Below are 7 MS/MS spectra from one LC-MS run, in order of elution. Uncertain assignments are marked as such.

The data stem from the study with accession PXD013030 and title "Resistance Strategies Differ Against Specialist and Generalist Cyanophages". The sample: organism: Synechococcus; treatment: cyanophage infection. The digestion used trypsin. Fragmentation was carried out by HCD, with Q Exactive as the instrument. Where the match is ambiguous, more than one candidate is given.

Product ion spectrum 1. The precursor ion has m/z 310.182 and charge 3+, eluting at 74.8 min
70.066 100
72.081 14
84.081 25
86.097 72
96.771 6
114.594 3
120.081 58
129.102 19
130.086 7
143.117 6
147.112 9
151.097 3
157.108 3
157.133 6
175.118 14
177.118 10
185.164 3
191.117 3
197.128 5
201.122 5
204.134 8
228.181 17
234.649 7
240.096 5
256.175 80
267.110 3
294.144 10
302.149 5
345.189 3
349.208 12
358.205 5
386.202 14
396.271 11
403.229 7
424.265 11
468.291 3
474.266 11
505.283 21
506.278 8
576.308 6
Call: RVPAFT[Dehydrated]AGK
Assignment confidence: good, 85%
Other possibilities: none of these (speculative, 15%)
PTMs: dehydration on T6
Matched intensity: 63%
Fragment assignments:
- Imm-P, 70.066
- Imm-V, 72.081
- Imm-K-NH3, 84.081
- b2-NH3++, 120.081
- y1-H2O, 129.102
- y1-NH3, 130.086
- y1, 147.112
- b3++, 177.118
- int VP, 197.128
- y2, 204.134
- a2, 228.181
- b2, 256.175
- int AFT[Dehydrated], 302.149
- y4, 358.205
- a4, 396.271
- b4, 424.265
- y6, 576.308

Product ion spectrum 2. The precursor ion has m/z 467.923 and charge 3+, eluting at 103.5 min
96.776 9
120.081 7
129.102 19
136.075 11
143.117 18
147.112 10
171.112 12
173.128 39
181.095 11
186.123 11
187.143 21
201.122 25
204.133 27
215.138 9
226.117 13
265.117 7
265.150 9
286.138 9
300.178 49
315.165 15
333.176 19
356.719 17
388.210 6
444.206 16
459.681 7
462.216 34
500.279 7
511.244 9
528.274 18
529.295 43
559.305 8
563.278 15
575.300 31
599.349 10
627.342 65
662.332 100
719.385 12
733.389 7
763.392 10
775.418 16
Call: [Carbamidomethyl]-VGKEGVISLEEGK
Assignment confidence: tentative, 50%
Other possibilities: VGK[Carbamidomethyl]EGVISLEEGK (speculative, 20%); none of these (speculative, 30%)
Fragment assignments for the leading candidate:
- a1, 129.102
- y1, 147.112
- int IS-CO, 173.128
- a2, 186.123
- int IS, 201.122
- y2, 204.133
- int EGV, 286.138
- y3-H2O, 315.165
- y3, 333.176
- y7++, 388.210
- y4-H2O, 444.206
- y4, 462.216
- a5, 500.279
- b5-NH3, 511.244
- b5, 528.274
- y5, 575.300
- a6, 599.349
- b6, 627.342
- y6, 662.332
- y7, 775.418

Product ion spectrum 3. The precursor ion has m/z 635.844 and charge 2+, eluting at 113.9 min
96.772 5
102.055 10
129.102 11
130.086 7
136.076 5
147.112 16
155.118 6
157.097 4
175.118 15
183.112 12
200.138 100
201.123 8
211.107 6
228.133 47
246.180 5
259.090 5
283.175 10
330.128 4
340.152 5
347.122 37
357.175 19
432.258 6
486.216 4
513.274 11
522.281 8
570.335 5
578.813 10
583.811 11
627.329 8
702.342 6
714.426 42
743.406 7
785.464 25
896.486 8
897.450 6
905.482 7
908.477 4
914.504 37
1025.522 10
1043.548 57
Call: NLEEAPK[Carbamidomethyl]WVK
Assignment confidence: fair, 75%
Other possibilities: none of these (speculative, 25%)
Fragment assignments:
- Imm-E, 102.055
- y1-H2O, 129.102
- y1-NH3, 130.086
- y1, 147.112
- a2, 200.138
- b2-NH3, 211.107
- b2, 228.133
- y2, 246.180
- int EE, 259.090
- int PK[Carbamidomethyl], 283.175
- int EEA, 330.128
- b3-NH3, 340.152
- b3, 357.175
- y3, 432.258
- b4, 486.216
- y8-H2O++, 513.274
- y8++, 522.281
- y9++, 578.813
- precursor-NH3++, 627.329
- y5, 714.426
- y6, 785.464
- y7-H2O, 896.486
- y7, 914.504
- y8, 1043.548

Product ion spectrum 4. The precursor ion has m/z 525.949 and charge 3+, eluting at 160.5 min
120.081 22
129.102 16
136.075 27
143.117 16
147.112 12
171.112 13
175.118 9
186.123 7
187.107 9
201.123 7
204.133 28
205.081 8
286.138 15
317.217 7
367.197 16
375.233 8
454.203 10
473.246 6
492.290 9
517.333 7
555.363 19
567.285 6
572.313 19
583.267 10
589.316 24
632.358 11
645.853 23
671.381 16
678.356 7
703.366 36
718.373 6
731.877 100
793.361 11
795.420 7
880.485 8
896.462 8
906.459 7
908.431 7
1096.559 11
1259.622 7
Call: [Carbamidomethyl]-TSAHLLTYDSILGK
Assignment confidence: tentative, 55%
Other possibilities: TSAH[Carbamidomethyl]LLTYDSILGK (speculative, 20%); none of these (speculative, 25%)
Fragment assignments for the leading candidate:
- y1-H2O, 129.102
- Imm-Y, 136.075
- y1, 147.112
- y2-H2O, 186.123
- y2-NH3, 187.107
- y2, 204.133
- y3, 317.217
- b4, 454.203
- y5, 517.333
- b5, 567.285
- y6, 632.358
- y7, 795.420
- y8, 896.462
- b11, 1259.622

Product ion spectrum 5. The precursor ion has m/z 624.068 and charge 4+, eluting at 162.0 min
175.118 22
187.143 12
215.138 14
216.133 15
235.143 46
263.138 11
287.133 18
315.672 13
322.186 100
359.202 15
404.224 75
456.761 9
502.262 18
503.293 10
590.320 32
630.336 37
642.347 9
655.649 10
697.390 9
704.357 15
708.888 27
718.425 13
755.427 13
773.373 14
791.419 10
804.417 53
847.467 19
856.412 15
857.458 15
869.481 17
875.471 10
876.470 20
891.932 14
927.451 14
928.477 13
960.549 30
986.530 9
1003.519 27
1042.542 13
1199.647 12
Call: LTFFQAAGPDGHQHNPGDLVNVR at M+3
Assignment confidence: good, 90%
PTMs: none
Matched intensity: 14%
Fragment assignments:
- y1, 175.118
- a2, 187.143
- b2, 215.138
- y6-H2O, 697.390
- y16++, 856.412
- y8, 869.481
- y17++, 891.932
- y18++, 927.451

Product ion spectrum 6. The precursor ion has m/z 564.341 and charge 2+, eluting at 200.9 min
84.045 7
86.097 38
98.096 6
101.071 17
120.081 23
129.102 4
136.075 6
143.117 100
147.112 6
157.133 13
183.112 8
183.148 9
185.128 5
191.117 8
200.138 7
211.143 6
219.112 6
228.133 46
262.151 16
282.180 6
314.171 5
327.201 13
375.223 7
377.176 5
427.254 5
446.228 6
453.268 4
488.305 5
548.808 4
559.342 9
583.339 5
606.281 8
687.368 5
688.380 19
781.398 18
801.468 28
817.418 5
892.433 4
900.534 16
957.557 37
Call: [Carbamidomethyl]-IGVLEALIDK
Assignment confidence: fair, 80%
Other possibilities: none of these (speculative, 20%)
Fragment assignments:
- Imm-E-H2O, 84.045
- Imm-L/I, 86.097
- y1-H2O, 129.102
- a1, 143.117
- y1, 147.112
- int AL-CO, 157.133
- int AL, 185.128
- a2, 200.138
- b2, 228.133
- int LEA, 314.171
- b3, 327.201
- y3, 375.223
- int LEAL, 427.254
- y4, 488.305
- y5, 559.342
- y6, 688.380
- y7, 801.468
- y8, 900.534
- y9, 957.557

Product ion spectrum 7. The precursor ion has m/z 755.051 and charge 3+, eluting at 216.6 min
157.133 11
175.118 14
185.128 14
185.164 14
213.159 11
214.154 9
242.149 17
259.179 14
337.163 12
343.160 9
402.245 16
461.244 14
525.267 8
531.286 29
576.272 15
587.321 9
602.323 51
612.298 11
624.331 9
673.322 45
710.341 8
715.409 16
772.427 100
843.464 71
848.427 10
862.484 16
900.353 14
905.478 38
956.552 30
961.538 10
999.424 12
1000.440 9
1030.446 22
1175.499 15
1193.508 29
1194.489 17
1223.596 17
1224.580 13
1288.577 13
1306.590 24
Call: NGVHIIDLVQTAVC[Carbamidomethyl]MNNAYK at M+3
Assignment confidence: tentative, 50%
Other possibilities: none of these (tentative, 50%)
Fragment assignments:
- b11-NH3++, 587.321
- b8, 862.484
- y7, 900.353
- b9, 961.538
- y8, 999.424